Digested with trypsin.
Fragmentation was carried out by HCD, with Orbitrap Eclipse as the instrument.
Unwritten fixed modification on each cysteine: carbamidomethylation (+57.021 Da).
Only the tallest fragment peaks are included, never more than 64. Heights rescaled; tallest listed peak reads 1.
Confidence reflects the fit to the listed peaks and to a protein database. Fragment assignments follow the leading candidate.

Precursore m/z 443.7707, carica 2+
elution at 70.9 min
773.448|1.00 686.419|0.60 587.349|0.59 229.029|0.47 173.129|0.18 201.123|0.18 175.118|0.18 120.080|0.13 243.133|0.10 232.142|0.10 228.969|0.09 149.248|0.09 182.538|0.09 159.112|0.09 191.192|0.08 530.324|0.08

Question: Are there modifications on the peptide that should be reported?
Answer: No, none.

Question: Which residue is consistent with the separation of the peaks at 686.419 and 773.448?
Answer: Observed 87.029, residue mass 87.032, matched to serine (S).

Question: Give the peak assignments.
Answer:
175.12  y1
530.32  y4
587.35  y5
686.42  y6
773.45  y7
201.12  b2
173.13  a2
243.13  internal-EL

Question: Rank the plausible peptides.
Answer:
1. ISVGELLR [99%]

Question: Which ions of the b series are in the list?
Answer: b2.

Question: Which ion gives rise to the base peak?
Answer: The ion y7 gives the peak at m/z 773.448; it corresponds to the last 7 residues (SVGELLR), charge 1+.

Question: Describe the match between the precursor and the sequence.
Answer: With a calculated m/z of 443.7715, the error comes to -1.7 ppm.